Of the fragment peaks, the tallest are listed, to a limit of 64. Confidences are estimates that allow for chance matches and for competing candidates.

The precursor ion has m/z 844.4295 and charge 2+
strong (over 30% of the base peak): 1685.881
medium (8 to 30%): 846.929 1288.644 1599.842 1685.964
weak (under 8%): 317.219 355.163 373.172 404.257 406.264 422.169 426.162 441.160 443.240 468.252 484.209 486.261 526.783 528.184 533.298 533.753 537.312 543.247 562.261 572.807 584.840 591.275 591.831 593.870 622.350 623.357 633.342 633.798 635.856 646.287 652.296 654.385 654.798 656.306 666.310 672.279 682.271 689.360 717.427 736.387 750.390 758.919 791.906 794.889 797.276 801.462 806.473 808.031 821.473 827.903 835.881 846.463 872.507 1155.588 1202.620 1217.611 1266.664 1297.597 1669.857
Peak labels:
y3+ +KVA	317.219
y4+ +S	404.257
y5+ +E	533.298
y7+ +LA	717.427
y11+	1202.620
y14++ +GVI	736.387
b4+	373.172
b5+ +I	486.261
b11+	1155.588
b14++ +ESK	750.390
b4-H2O+	355.163
b5-H2O+	468.252
Top hit: ESGVINEQNLAESKVA (45%) or ESGVINEQNIAESKVA (45%)
The I/L forms fit the peaks equally well.
Observed mass: 1686.844 Da

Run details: This one is from Arabidopsis thaliana. Recorded for this sample: material: seedlings; time: 10 days; extract: anti-GFP immunoprecipitation. The peptides come from proteins digested with trypsin. Mass spectrometer timsTOF Pro, fragmentation CID.